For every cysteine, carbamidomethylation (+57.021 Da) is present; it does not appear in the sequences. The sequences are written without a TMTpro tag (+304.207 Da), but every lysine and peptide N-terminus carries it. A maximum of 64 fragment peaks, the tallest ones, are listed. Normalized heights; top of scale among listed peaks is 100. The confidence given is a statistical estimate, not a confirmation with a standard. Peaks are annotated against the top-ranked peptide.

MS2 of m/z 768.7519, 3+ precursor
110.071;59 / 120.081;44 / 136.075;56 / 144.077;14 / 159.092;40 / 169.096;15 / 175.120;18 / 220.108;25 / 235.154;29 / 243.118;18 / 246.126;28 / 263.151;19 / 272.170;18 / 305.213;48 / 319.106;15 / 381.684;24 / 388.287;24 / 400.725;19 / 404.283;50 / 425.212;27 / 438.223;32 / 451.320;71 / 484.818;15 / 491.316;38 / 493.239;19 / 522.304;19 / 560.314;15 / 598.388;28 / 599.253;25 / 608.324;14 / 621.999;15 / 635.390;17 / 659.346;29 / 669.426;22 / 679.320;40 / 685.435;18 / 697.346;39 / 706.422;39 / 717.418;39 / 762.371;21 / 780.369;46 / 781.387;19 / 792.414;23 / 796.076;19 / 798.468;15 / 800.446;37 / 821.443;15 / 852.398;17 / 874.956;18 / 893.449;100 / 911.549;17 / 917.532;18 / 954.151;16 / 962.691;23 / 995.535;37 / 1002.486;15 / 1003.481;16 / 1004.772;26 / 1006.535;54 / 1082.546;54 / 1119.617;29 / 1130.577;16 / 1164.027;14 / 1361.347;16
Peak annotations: 120.08 is imm(F) | 305.21 is whole tag | 451.32 is y1 | 598.39 is y2 | 669.43 is y3 | 679.32 is b4 | 780.37 is b5 | 798.47 is y4 | 893.45 is b6 | 911.55 is y5 | 1006.54 is b7 | 1119.62 is b8
Possible peptides: {"SDGDTILLNCLEAFK": "secure"}
PTMs: only the fixed ones
Elemental formula: C89[13C]14H168N20[15N]4O32S
Monoisotopic mass: 2303.2328 Da
Precursor mass error: +0.5 ppm
Explained intensity: 28%
Backbone bonds with an ion: 10 of 14
Source protein: Zinc finger FYVE domain-containing protein 26 (ZFYVE26, Q68DK2)
Protein's organism: Homo sapiens
Measured neutral mass: 2303.234 Da

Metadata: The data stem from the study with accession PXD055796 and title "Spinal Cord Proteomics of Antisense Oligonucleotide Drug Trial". Derived from Homo sapiens. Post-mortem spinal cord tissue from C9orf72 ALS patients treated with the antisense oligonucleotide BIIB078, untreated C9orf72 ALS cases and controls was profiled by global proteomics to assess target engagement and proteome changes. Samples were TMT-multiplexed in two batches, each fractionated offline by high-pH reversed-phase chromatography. The sample: run type: fraction series; material: spinal cord tissue; extract: high-pH reversed-phase peptide fraction; fraction: 86. Enzymatic digestion was performed using trypsin. Mass spectrometer Orbitrap Astral, fragmentation HCD.